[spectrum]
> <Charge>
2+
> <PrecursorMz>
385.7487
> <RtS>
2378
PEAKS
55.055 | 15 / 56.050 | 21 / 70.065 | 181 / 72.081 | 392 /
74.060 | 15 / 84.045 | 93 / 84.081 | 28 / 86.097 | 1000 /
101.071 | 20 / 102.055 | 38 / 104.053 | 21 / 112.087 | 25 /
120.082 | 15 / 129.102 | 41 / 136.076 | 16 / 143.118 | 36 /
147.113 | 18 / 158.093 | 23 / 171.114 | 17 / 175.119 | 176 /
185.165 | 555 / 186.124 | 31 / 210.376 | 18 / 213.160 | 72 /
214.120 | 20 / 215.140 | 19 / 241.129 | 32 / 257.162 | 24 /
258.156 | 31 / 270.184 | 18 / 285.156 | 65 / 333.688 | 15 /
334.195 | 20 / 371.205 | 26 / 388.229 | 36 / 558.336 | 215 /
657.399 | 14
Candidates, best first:
  LVGINVR - 95%
PTMs: none; Chemical formula: C34H63N11O9; Calculated monoisotopic mass: 769.4810 Da; Error: +2.4 ppm; Backbone bonds with an ion: 5 of 6; Species: Toxoplasma gondii; Observed mass: 769.483 Da
Identified fragments:
175.119 → y1
388.229 → y3
558.336 → y5
657.399 → y6
213.160 → b2
270.184 → b3
158.093 → y1-17
257.162 → y2-17
371.205 → y3-17
185.165 → a2
143.118 → internal GI-28
171.114 → internal GI
186.124 → internal NV-28
214.120 → internal NV
285.156 → internal GIN
72.081 → immonium V
86.097 → immonium L/I
112.087 → immonium R-17

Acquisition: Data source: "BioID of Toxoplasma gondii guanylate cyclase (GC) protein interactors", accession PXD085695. This one is from Toxoplasma gondii RH. Enzymatic digestion was performed using trypsin. The mass spectrometer used for acquisition was Q Exactive.